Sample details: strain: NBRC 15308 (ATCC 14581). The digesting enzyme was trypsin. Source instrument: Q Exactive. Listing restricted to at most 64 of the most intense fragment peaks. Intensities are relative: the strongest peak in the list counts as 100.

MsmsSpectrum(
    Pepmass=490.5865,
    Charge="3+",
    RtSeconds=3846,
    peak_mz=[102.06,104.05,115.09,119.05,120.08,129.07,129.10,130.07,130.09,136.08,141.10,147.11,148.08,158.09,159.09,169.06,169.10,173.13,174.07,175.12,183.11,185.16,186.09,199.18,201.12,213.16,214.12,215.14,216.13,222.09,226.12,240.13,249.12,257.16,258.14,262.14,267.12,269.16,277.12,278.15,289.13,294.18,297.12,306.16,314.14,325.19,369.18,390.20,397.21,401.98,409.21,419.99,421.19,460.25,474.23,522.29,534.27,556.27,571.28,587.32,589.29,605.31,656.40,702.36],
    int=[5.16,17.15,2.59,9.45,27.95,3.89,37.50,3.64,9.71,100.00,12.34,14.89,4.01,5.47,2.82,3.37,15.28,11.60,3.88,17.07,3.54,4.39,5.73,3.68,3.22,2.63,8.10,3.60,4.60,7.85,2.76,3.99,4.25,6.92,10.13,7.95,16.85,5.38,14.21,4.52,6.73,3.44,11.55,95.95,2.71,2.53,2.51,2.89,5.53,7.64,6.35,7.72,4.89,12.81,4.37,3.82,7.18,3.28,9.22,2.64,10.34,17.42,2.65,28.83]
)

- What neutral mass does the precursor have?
  1468.738 Da, found by subtracting 1.00728 from the m/z and multiplying the difference by 3.

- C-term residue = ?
  The residue is arginine (R).

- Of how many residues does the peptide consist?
  It contains 12 residues.

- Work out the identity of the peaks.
  175.12	y1+ +R
306.16	y2+ +M
421.19	y3+ +D
534.27	y4+ +I
605.31	y5+ +A
702.36	y6+ +P
216.13	b2+ +SK
158.09	y1-NH3+
289.13	y2-NH3+
474.23	b4-H2O+
587.32	b5-H2O+
141.10	internal-PA-CO
169.10	internal-PA
249.12	internal-FE-CO
277.12	internal-FE
390.20	internal-FEI
397.21	internal-PAID
102.06	imm. E
104.05	imm. M
120.08	imm. F
136.08	imm. Y

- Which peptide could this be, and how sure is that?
  SKFEIYPAIDMR - 99%

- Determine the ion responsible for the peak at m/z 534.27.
  The peak at m/z 534.27 is assigned to y4+, which represents the last 4 residues (IDMR), charge 1+.